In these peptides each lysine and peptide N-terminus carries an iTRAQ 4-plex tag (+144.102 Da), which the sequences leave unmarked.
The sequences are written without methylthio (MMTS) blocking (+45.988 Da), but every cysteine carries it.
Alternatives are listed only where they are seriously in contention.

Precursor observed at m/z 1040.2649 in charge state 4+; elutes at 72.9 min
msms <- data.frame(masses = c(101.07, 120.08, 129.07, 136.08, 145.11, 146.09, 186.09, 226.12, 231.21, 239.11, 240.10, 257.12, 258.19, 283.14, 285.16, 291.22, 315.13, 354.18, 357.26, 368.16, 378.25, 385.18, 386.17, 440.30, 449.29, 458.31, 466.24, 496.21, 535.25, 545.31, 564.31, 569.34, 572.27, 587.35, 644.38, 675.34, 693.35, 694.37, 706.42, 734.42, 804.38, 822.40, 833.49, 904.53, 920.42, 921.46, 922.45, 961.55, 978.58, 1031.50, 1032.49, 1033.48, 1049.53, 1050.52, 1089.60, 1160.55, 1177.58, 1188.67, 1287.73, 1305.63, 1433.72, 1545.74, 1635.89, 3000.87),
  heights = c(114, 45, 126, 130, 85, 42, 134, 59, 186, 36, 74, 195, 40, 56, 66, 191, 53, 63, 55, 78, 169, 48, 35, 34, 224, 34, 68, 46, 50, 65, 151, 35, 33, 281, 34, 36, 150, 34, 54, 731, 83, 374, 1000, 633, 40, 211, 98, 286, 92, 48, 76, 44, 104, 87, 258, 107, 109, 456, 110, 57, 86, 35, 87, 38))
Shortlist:
1) IVTEFVAGQVVGQYSVADQAMMQQQQQQVEEDASK (99%)
Mods: only the fixed ones | Bonds covered: 22 of 34 | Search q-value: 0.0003 | Stretches of unproven order: G12-Y14, S15-Q25
Fragment ions:
| m/z | ion |
|---|---|
| 833.49 | b6 |
| 734.42 | b5 |
| 904.53 | b7 |
| 1188.67 | b10 |
| 822.40 | y6 |
| 961.55 | b8 |
| 587.35 | b4 |
| 1089.60 | b9 |
| 449.29 | y3 |
| 921.46 | y7 |
| 257.12 | QQ internal |
| 291.22 | y1 |
| 378.25 | y2 |
| 564.31 | y4 |
| 693.35 | y5 |
| 186.09 | GQ internal |
| 136.08 | Imm-Y |
| 129.07 | AG internal |
| 101.07 | Imm-Q |
| 1287.73 | b11 |
| 1177.58 | y9 |
| 1160.55 | y9-NH3 |
| 1049.53 | y8 |
| 1635.89 | b14 |
| 145.11 | intact tag |
| 804.38 | y6-H2O |
| 1032.49 | y8-NH3 |
| 285.16 | GQV internal |
| 1305.63 | y10 |
| 357.26 | b2 |
| 706.42 | a5 |
| 315.13 | ADQ internal |
| 1031.50 | y8-H2O |
| 385.18 | QQQ internal |
| 120.08 | Imm-F |
| 258.19 | b1 |
| 675.34 | y5-H2O |
| 386.17 | ADQA internal |
| 569.34 | b4-H2O |
| 440.30 | b3-H2O |
| 458.31 | b3 |

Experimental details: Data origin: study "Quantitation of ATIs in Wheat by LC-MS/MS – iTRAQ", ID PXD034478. Species listed for the study: Triticum aestivum and Triticum turgidum subsp. durum. Experimental condition: material: wholemeal flour (grain); extract: total extractable protein (50% 1-propanol, Tris-HCl, DTT), tryptic peptides; itraq mix: control cultivar (114, 116) and ATI-silenced line (115, 117). enzyme=trypsin. The instrument was Q Exactive HF.